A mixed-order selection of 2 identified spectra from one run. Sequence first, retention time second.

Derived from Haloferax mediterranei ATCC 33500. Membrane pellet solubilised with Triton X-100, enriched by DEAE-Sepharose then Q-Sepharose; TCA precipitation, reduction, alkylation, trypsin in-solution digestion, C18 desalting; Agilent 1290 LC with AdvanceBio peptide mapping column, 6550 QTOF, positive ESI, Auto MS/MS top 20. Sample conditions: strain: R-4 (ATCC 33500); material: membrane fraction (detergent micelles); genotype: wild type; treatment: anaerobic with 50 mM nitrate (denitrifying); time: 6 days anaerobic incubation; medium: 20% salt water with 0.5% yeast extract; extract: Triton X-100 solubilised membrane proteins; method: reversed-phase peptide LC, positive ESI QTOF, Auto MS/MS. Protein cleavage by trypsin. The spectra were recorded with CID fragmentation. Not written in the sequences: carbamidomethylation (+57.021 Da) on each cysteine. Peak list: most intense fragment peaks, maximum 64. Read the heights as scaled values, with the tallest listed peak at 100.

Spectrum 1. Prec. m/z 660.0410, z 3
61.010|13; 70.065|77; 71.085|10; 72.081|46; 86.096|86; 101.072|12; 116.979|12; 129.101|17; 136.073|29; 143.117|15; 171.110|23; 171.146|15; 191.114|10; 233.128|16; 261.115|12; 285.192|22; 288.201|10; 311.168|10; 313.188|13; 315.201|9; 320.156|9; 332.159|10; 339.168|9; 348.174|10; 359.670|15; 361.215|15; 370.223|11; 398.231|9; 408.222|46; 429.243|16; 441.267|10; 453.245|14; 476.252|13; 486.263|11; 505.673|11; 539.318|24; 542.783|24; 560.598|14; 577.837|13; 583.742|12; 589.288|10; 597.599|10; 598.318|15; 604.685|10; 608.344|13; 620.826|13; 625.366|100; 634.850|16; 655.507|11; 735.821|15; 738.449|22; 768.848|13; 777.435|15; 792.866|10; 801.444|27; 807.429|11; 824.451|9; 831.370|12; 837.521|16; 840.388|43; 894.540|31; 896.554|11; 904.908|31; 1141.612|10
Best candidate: GGPTILK(+43.01)NPYGVIPVNPAK (fairly confident, 90%)
Annotation: 315.201 is y3, 429.243 is y4, 625.366 is y6, 313.188 is y6^2+, 738.449 is y7, 837.521 is y8, 894.540 is y9, 577.837 is y11^2+, 634.850 is y12^2+, 539.318 is b6, 824.451 is b8, 542.783 is b10^2+, 1141.612 is b11, 620.826 is b12^2+, 129.101 is y1-18, 608.344 is y6-17, 361.215 is y7-17^2+, 408.222 is b5-18, 807.429 is b8-17, 285.192 is int LK(+43.01), 70.065 is P immonium, 72.081 is V immonium, 86.096 is L/I immonium, 136.073 is Y immonium
Eluted at 83.0 min

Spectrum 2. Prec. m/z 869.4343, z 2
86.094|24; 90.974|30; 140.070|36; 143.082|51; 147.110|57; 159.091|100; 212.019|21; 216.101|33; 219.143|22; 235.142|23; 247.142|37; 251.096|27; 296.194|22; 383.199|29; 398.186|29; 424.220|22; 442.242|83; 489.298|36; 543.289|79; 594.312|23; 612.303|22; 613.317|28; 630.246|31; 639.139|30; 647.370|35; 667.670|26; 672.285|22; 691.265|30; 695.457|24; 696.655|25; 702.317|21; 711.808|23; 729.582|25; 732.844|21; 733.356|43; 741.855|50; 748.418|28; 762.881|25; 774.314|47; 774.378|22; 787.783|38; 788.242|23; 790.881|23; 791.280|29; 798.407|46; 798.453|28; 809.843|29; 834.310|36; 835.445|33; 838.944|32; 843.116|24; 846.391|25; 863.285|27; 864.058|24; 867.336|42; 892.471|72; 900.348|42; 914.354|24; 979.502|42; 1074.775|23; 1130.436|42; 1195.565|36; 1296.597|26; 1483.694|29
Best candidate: (+43.01)-VIWTSESGSTSATLQK (fairly confident, 90%)
Annotation: 489.298 is y4, 647.370 is y6, 748.418 is y7, 835.445 is y8, 892.471 is y9, 979.502 is y10, 1195.565 is y12, 741.855 is y14^2+, 798.407 is y15^2+, 143.082 is b1, 442.242 is b3, 543.289 is b4, 846.391 is b7, 732.844 is y14-18^2+, 612.303 is b5-18, 86.094 is L/I immonium, 159.091 is W immonium
Eluted at 68.8 min